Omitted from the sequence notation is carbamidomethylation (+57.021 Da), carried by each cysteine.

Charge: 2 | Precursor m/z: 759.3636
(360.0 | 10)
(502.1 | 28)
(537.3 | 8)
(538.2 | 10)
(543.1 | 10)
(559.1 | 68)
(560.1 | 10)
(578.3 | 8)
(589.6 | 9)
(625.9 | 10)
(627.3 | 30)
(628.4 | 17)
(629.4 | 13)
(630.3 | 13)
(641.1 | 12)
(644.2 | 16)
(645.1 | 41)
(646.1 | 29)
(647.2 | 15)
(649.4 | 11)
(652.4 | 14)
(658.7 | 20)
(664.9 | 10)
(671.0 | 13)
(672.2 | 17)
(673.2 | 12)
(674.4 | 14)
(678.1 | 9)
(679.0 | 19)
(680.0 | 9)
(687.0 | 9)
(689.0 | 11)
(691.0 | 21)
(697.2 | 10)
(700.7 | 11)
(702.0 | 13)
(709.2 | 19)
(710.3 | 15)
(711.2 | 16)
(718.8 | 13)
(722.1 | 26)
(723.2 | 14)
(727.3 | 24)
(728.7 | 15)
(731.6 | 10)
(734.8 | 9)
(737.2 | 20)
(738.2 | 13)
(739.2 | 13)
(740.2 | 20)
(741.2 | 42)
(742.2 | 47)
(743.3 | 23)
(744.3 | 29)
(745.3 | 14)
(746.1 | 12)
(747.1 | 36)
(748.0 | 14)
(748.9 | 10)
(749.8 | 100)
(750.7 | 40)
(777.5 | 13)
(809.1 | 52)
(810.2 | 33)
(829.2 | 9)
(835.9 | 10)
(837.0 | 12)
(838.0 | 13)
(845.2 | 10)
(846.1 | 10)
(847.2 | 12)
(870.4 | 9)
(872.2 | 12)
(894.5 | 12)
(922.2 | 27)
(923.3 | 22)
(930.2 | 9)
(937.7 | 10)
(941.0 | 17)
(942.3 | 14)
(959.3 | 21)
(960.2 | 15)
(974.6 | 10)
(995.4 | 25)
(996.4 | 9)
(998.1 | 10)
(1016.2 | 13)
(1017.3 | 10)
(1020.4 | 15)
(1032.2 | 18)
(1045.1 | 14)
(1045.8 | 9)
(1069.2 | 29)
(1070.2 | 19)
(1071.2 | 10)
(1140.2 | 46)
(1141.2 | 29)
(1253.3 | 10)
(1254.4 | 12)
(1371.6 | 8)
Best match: YTIAM[Oxidation]LSYGPEEK
Assignment confidence: firm, 99%
Could also be: none close
PTMs: oxidation on M5
Chemical formula: C68H104N14O23S
Theoretical neutral mass: 1516.7119 Da
Matched intensity: 25%
Bonds covered: 7 of 12
Protein match: lactoylglutathione lyase (KP509_11G053000, A0A8T2TPW3)
Protein's organism: Ceratopteris richardii
Order not shown by the fragments: Y1-T2, A4-M5, P10-K13
Fragment annotation:
* 559.1 = y5
* 809.1 = y7
* 1140.2 = y10
* 810.2 = y7 13C
* 627.3 = y11^2
* 1141.2 = y10 13C
* 502.1 = y4
* 922.2 = y8
* 722.1 = y6
* 959.3 = b8
* 709.2 = b6
* 960.2 = b8 13C
* 723.2 = y6 13C
* 1016.2 = b9
* 360.0 = b3-H2O
* 1017.3 = b9 13C
* 560.1 = y5 13C

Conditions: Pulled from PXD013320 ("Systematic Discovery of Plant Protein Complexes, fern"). The sample derives from Ceratopteris richardii. Sample conditions: run type: fraction series; material: frond extract; extract: native extract, size exclusion chromatography. Protease: trypsin. Mass spectrometer used: Orbitrap Fusion. Fragment tolerance: 0.5 m/z.